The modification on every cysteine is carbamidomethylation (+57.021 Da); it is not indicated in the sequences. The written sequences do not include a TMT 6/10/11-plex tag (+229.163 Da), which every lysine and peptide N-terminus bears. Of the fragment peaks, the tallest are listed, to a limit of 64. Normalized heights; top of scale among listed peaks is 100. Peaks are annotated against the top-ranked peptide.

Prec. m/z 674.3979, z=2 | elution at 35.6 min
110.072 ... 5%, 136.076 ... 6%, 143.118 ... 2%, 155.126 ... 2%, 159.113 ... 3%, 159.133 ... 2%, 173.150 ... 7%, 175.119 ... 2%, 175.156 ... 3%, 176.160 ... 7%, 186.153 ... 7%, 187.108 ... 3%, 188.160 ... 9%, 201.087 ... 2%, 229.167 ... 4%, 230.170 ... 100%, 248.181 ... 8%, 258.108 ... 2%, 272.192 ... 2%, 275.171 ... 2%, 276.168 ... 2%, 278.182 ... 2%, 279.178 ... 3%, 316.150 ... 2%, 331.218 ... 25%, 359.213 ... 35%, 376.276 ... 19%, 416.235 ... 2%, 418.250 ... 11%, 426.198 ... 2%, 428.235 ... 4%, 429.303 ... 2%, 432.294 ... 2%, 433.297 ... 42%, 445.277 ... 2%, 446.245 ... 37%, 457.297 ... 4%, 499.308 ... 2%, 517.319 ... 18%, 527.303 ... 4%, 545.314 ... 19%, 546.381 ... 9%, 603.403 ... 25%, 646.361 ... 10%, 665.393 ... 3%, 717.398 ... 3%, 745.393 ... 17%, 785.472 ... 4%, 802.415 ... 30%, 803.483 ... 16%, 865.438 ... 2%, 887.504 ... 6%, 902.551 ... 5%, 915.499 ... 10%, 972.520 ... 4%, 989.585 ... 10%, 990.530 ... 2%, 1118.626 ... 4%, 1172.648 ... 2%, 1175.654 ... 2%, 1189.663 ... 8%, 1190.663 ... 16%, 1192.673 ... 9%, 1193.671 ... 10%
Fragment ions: 376.28 (y1 +K), 433.30 (y2 +G), 546.38 (y3 +I), 603.40 (y4 +G), 803.48 (y6 +EA), 902.55 (y7 +V), 989.59 (y8 +S), 359.21 (b1 +E), 446.25 (b2 +S), 545.31 (b3 +V), 745.39 (b5 +EA), 802.42 (b6 +G), 915.50 (b7 +I), 972.52 (b8 +G), 785.47 (y6-H2O), 428.24 (b2-H2O), 527.30 (b3-H2O), 331.22 (a1), 418.25 (a2), 517.32 (a3), 717.40 (a5), 887.50 (a7), 665.39 (prec-H2O 2+), 159.11 (internal-SV-CO), 187.11 (internal-SV), 201.09 (internal-EA), 258.11 (internal-EAG), 316.15 (internal-SVE), 230.17 (whole tag)
ID: ESVEAGIGK 99%
PTMs: only the fixed ones
Calculated monoisotopic mass: 1346.7811 Da
Share of listed intensity explained: 75%
Protein match: Uncharacterized protein (PF3D7_0811600, Q8IAV1)
Protein positions: 991-999
Organism: Plasmodium falciparum

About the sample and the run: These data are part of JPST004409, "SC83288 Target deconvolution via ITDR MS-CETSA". Sample: Plasmodium falciparum. Experimental condition: run type: fraction series; material: live cells; treatment: SC83288 dose series and vehicle (DMSO); thermal challenge temperature: 37 °C; TMT channels: 10-point SC83288 concentration range and DMSO; fraction: 8. The peptides come from proteins digested with trypsin. Acquisition: HCD on Q Exactive.